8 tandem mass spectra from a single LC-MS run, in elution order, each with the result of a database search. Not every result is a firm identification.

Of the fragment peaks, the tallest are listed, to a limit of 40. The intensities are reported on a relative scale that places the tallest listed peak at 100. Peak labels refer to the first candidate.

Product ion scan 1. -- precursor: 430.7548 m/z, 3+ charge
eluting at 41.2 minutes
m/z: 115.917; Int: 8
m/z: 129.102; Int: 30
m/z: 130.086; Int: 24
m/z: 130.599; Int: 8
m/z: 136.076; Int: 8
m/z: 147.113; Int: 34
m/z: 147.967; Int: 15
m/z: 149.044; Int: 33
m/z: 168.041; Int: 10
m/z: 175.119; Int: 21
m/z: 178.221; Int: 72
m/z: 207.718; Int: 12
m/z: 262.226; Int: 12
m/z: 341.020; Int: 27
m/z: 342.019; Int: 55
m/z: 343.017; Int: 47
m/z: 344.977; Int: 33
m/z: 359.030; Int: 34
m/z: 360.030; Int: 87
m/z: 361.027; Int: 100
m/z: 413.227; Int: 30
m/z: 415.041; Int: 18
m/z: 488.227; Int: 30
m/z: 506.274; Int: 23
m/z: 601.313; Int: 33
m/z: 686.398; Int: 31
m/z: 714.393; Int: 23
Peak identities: none made
Best match: unknown

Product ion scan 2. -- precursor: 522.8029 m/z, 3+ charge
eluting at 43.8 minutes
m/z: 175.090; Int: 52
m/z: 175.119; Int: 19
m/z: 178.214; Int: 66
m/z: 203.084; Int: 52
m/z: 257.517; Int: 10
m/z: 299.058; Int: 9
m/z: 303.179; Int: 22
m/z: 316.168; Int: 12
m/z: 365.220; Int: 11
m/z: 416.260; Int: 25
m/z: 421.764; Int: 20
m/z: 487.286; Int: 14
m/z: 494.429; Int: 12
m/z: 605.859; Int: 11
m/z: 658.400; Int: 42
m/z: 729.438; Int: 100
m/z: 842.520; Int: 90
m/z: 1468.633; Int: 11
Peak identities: none made
Best match: no peptide assigned

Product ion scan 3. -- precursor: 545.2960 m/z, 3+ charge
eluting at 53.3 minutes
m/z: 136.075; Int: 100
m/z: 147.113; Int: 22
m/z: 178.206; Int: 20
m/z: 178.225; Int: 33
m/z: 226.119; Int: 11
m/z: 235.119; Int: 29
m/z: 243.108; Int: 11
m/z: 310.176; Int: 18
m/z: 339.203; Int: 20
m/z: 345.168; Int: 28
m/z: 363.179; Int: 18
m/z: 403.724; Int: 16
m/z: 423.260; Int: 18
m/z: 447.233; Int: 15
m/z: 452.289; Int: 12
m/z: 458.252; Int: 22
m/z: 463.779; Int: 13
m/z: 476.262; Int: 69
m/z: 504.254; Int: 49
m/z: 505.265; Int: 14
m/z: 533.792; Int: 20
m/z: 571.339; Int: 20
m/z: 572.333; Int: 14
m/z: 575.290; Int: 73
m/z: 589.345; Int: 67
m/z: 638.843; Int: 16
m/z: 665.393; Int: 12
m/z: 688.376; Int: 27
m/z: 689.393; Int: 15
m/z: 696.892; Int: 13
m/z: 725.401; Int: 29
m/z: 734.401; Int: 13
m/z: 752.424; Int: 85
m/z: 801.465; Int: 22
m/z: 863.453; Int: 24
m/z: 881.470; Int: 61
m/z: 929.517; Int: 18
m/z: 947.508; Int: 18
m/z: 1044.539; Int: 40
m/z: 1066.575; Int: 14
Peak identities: none made
Best match: no peptide assigned
Several fragments fit a peptide of similar m/z: GGAGVQVHQLLAGSGGAR (3+), giving 243.108 is b4+; 447.233 is y5+; 504.254 is y6+; 575.290 is y7+; 688.376 is y8+; 929.517 is y10+; 947.508 is b10+; 1066.575 is y11+

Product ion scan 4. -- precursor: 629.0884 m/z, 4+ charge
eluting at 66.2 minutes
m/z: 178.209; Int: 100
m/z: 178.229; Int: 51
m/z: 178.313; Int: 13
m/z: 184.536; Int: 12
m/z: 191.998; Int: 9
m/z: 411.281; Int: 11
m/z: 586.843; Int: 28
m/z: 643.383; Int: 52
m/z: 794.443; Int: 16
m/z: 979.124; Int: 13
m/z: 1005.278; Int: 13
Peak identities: 586.843 is y11++; 643.383 is y12++
Best match: EK(gg)IQQDADSVITVGRGEVVTVR (toss-up, 60%)

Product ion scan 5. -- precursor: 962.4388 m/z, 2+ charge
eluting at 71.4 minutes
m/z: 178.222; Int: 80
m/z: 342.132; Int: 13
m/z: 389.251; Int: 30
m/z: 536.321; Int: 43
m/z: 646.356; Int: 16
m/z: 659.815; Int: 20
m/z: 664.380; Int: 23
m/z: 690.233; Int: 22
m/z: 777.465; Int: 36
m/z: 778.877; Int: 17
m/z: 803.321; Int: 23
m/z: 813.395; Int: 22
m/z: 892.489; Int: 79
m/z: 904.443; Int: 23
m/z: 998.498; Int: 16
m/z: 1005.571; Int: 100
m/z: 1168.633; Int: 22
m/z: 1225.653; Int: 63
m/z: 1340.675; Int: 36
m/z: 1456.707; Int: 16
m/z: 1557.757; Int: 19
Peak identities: none made
Best match: unknown

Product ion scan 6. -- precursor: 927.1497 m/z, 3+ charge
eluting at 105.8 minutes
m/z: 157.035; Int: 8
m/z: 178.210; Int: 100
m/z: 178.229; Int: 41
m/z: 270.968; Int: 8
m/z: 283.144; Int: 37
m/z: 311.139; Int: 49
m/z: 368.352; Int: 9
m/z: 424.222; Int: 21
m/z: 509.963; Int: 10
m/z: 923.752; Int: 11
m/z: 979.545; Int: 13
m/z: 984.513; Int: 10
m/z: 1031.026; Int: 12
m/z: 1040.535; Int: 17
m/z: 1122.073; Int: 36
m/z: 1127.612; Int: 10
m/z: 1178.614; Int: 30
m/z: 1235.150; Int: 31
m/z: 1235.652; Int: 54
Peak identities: 1031.026 is b17++; 1122.073 is y18++; 1178.614 is y19++; 1235.652 is y20++
Best match: TAHNLENVLIHFWERLSEIC(cam)VAK (toss-up, 60%)

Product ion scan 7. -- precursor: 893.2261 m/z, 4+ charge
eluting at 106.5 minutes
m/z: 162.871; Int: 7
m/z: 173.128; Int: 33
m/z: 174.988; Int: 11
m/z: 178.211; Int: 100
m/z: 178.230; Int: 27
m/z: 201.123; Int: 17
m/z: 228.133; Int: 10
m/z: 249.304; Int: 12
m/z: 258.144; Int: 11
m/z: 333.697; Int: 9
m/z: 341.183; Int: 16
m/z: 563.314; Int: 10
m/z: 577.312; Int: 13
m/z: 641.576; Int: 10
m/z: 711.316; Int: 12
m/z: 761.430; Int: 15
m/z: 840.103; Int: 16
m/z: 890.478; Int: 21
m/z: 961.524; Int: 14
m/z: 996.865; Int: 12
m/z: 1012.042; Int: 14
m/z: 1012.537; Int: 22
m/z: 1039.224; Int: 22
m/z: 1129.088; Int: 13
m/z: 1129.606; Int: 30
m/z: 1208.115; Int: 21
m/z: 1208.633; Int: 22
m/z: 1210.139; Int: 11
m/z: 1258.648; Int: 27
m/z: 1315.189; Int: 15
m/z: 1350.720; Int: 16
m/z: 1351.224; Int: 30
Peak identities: none made
Best match: no confident match

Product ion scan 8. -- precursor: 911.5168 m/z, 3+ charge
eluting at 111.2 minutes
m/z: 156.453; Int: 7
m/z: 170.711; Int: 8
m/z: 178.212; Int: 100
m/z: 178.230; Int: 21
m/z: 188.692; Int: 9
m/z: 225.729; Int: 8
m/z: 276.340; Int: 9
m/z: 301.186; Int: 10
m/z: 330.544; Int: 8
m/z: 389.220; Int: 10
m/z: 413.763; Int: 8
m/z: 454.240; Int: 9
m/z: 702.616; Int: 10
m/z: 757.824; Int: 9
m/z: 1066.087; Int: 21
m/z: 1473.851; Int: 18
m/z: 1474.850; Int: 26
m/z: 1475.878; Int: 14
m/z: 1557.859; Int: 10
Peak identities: none made
Best match: no confident match

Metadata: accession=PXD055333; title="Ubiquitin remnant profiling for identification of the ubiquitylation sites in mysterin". Sample species: Homo sapiens. Experimental condition: strain: HEK293T; material: cells; genotype: mysterin RING finger and RZ finger mutant (H4014N/H4509A) overexpression; extract: K-ε-GG ubiquitin remnant peptide enrichment. The peptides result from digestion with trypsin. MS/MS on Orbitrap Fusion Lumos, fragmentation by HCD.